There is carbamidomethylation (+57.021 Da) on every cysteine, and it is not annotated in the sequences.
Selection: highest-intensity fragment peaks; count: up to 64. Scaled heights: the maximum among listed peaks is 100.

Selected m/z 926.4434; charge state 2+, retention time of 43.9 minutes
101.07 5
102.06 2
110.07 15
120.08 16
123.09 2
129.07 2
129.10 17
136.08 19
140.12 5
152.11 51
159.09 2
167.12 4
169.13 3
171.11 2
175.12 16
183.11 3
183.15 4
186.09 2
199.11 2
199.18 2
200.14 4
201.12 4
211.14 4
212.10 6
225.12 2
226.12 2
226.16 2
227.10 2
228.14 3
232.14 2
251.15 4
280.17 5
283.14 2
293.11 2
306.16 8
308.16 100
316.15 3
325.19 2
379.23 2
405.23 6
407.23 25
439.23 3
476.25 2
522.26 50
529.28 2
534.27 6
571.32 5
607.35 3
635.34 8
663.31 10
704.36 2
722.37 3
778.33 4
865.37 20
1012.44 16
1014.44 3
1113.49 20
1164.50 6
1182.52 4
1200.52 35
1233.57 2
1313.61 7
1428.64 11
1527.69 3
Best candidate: QK(cr)VDLSTFSDEEVMR 99%
Elemental formula: C79H126N20O29S | Explained intensity: 66% | Protein: DNA-directed RNA polymerase subunit beta (rpoB, P0A8V4) | Protein positions: 1157-1171 | Protein's organism: Escherichia coli
What each peak is:
- a1, 101.07
- Imm-E, 102.06
- Imm-F, 120.08
- y1, 175.12
- internal LS-H2O, 183.11
- internal LS, 201.12
- y2, 306.16
- b2-NH3, 308.16
- internal DLS, 316.15
- b2, 325.19
- y3, 405.23
- b3-NH3, 407.23
- b4-NH3, 522.26
- y4, 534.27
- b5-NH3, 635.34
- y5, 663.31
- b6-NH3, 722.37
- y6, 778.33
- y7, 865.37
- y8, 1012.44
- y9, 1113.49
- y10-H2O, 1182.52
- y10, 1200.52
- y11, 1313.61
- y12, 1428.64
- y13, 1527.69

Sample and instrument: The sample derives from Escherichia coli. enzyme=trypsin. The fragmentation method was HCD, and the measurements were made on Q Exactive.